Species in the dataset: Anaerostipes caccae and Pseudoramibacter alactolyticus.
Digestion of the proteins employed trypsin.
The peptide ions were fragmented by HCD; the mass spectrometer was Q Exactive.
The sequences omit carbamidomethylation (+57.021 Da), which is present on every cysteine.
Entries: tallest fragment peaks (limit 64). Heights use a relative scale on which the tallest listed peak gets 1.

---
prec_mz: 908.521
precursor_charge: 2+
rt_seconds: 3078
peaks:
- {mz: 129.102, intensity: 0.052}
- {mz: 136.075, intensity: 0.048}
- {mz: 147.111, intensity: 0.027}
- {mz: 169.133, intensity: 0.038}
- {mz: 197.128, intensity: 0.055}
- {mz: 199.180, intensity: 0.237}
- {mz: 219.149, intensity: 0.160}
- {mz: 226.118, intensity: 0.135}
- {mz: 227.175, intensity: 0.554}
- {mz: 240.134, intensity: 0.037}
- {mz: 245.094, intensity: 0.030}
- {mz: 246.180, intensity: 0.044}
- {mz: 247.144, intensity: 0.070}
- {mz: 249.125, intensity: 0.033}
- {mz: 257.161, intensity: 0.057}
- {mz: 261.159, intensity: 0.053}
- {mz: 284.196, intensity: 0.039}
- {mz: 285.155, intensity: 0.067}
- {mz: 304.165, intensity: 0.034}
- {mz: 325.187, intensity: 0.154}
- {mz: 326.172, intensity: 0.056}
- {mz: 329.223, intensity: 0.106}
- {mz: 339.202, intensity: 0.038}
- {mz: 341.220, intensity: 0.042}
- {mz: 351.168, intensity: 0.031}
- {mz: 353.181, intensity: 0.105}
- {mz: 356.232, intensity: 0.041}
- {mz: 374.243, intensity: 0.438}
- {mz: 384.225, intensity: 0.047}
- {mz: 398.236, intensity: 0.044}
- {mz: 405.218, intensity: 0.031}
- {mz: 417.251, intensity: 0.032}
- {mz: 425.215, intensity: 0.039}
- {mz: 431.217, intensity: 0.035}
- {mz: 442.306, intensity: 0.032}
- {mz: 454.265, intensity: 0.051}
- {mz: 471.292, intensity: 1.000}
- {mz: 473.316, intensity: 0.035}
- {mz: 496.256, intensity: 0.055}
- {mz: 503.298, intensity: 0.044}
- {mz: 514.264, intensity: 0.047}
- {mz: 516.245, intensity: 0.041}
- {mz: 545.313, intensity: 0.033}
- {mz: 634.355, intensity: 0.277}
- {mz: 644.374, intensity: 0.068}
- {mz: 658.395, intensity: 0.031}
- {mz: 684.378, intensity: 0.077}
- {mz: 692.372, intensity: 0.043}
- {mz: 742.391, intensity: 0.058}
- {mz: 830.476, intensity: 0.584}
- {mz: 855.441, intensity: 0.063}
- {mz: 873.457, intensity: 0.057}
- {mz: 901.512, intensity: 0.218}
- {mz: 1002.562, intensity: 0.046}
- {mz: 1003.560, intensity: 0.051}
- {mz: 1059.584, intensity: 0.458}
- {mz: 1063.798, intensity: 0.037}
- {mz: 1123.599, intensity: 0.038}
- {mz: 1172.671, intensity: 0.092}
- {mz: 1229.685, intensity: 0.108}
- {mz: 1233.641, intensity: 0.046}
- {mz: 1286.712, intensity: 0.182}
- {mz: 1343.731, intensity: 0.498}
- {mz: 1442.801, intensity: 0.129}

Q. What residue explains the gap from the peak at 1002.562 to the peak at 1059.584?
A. Gap: 57.022 | Match: glycine (G) | Residue mass: 57.021

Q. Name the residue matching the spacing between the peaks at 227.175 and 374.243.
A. Taking the difference yields 147.068, in agreement with phenylalanine (F), residue mass 147.068.

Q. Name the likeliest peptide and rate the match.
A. LLFVGGGLGTAPVYPQVK - 99%

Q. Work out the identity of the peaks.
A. 129.102 is y1-H2O, 136.075 is immonium Y, 147.111 is y1, 169.133 is internal PV-CO, 197.128 is internal PV, 199.180 is a2, 219.149 is internal FV-CO, 226.118 is internal PQ, 227.175 is b2, 246.180 is y2, 247.144 is internal FV, 261.159 is internal LF, 285.155 is internal GGGL, 304.165 is internal FVG, 325.187 is internal PQV, 356.232 is b3-H2O, 374.243 is b3, 417.251 is internal LFVG, 454.265 is y4-NH3, 471.292 is y4, 473.316 is b4, 634.355 is y5, 644.374 is b7, 830.476 is y7, 901.512 is y8, 1002.562 is y9, 1003.560 is y9 M+1, 1059.584 is y10, 1172.671 is y11, 1229.685 is y12, 1286.712 is y13, 1343.731 is y14, 1442.801 is b15

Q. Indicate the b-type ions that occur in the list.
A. b2, b3, b4, b7 and b15.